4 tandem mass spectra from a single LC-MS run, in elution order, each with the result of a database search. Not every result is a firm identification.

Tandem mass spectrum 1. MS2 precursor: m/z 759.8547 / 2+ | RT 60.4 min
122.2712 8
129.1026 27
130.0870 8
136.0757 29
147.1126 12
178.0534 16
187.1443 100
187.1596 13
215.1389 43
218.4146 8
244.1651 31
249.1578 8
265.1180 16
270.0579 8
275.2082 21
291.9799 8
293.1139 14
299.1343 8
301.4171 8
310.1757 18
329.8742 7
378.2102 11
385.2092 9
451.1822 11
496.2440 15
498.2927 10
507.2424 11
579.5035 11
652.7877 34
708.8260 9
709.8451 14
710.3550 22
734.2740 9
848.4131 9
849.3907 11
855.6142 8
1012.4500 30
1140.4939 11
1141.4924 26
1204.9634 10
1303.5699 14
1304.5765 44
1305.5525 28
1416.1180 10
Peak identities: 129.1026 -> y_1-18, 130.0870 -> y_1-17, 136.0757 -> imm(Y), 147.1126 -> y_1, 187.1443 -> a_2, 215.1389 -> b_2, 265.1180 -> int. YE-28, 275.2082 -> y_2, 293.1139 -> int. YE, 507.2424 -> b_4, 652.7877 -> y_10^2, 849.3907 -> y_7, 1012.4500 -> y_8, 1141.4924 -> y_9, 1304.5765 -> y_10
Sequence: TIYEYQ[Deamidated]ESNDKK, probability 55%; TIYEYQESN[Deamidated]DKK, probability 40%
Too few site-determining ions to place the modification firmly.

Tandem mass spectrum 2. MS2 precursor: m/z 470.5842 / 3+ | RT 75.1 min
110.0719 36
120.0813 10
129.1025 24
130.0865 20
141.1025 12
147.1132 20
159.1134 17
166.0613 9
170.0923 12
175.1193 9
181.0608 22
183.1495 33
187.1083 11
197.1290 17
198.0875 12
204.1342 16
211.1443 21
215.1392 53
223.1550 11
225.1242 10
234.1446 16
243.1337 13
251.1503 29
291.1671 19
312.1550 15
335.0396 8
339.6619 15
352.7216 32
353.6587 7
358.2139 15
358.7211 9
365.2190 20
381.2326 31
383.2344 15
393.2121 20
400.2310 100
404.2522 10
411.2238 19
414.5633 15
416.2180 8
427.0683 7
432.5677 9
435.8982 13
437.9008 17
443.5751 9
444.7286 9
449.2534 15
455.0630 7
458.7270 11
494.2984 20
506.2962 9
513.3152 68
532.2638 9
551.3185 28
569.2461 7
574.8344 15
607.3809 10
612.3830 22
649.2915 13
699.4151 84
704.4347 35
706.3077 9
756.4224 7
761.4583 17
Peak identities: 110.0719 -> imm(H), 120.0813 -> imm(F), 129.1025 -> y_1-18, 130.0865 -> y_1-17, 147.1132 -> y_1, 198.0875 -> b_2-64, 234.1446 -> y_2, 352.7216 -> y_6^2, 353.6587 -> b_5^2, 358.2139 -> int. PLF, 432.5677 -> y_10^3, 449.2534 -> parent-64^3, 458.7270 -> b_7^2, 494.2984 -> y_4, 532.2638 -> b_8^2, 569.2461 -> b_4, 574.8344 -> y_9^2, 607.3809 -> y_5, 704.4347 -> y_6, 706.3077 -> b_5
Sequence: NM[Oxidation]H[Carbamidomethyl]LHPLFLSK, probability 50%; NM[Oxidation]HLH[Carbamidomethyl]PLFLSK, probability 20%
Too few site-determining ions to place the modification firmly.

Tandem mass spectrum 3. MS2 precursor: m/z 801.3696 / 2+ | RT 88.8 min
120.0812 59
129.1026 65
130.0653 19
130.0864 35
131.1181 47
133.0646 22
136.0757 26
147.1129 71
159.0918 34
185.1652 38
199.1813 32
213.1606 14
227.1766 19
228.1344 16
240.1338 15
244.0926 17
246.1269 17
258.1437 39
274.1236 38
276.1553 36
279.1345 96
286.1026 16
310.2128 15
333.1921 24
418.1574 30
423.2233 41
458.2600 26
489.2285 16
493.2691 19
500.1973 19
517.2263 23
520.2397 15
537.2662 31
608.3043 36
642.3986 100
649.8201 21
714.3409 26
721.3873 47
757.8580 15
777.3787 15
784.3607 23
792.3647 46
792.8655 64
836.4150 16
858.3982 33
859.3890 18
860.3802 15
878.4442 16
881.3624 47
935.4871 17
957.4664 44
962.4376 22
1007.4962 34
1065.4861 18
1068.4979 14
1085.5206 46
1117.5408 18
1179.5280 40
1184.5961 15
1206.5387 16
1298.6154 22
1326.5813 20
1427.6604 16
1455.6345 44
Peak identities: 120.0812 -> imm(F), 129.1026 -> y_1-18, 130.0864 -> y_1-17, 147.1129 -> y_1, 228.1344 -> int. VQ, 244.0926 -> int. EN, 258.1437 -> y_2-18, 276.1553 -> y_2, 286.1026 -> b_3-18, 418.1574 -> b_4, 423.2233 -> y_3, 489.2285 -> a_5, 500.1973 -> b_5-17, 517.2263 -> b_5, 520.2397 -> y_4-17, 537.2662 -> y_4, 608.3043 -> y_5, 649.8201 -> y_11^2, 714.3409 -> y_12^2, 721.3873 -> y_6, 757.8580 -> y_13^2, 792.3647 -> parent-18^2, 792.8655 -> parent-17^2, 858.3982 -> y_7, 881.3624 -> b_8, 957.4664 -> y_8, 1065.4861 -> b_10, 1068.4979 -> y_9-17, 1085.5206 -> y_9, 1179.5280 -> b_11, 1184.5961 -> y_10, 1326.5813 -> b_12, 1427.6604 -> y_12, 1455.6345 -> b_13
Sequence: SSENVQVDLANFEK with a sodium ion in place of a proton (+21.982 Da) (unlocalised), probability 90%

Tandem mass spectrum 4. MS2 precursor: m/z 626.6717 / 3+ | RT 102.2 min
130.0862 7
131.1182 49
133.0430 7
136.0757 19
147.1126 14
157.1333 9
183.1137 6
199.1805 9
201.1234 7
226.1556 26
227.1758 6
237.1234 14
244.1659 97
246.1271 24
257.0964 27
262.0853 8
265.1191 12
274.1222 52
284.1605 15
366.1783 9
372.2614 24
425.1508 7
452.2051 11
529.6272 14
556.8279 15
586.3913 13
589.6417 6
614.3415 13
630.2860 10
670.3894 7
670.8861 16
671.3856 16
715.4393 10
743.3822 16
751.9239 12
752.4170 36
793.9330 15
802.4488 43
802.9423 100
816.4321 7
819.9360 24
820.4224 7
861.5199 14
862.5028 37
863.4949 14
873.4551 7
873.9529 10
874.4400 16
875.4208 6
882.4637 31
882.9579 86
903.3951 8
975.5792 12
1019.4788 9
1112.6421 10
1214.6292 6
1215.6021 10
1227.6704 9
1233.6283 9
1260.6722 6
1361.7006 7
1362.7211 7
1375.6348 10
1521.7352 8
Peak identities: 130.0862 -> y_1-17, 133.0430 -> imm(C(cam)), 136.0757 -> imm(Y), 147.1126 -> y_1, 226.1556 -> y_2-18, 237.1234 -> int. TY-28, 244.1659 -> y_2, 246.1271 -> a_2, 262.0853 -> int. C[Carbamidomethyl]T, 265.1191 -> int. TY, 274.1222 -> b_2, 366.1783 -> int. IDH, 372.2614 -> y_3, 425.1508 -> int. C[Carbamidomethyl]TY, 452.2051 -> b_7^2, 556.8279 -> y_9^2, 586.3913 -> y_5, 614.3415 -> y_10^2, 670.8861 -> y_11^2, 671.3856 -> y_11^2+i, 715.4393 -> y_6, 752.4170 -> y_12^2, 793.9330 -> y_13-18^2, 802.9423 -> y_13^2, 862.5028 -> y_7, 873.9529 -> y_14-18^2, 874.4400 -> y_14-17^2, 882.9579 -> y_14^2, 903.3951 -> b_7, 975.5792 -> y_8, 1112.6421 -> y_9, 1227.6704 -> y_10, 1375.6348 -> b_11-18
Sequence: IC[Carbamidomethyl]TYIDHLFQ[Deamidated]TIKPK, probability 90%
Precursor mass error: +9.3 ppm | Intensity explained: 65% | Residues the ladder does not order: T11-I12

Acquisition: The sample analysed here came from Saccharomyces cerevisiae. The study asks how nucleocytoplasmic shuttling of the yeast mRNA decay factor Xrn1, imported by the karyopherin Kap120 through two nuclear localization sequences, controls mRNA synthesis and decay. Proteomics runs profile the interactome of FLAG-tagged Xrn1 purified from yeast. Sample details: treatment: anti-FLAG pull-down (bait Xrn1-FLAG); extract: SDS-PAGE in-gel tryptic digest. The protease used was trypsin. Instrument: Q Exactive; fragmentation: HCD.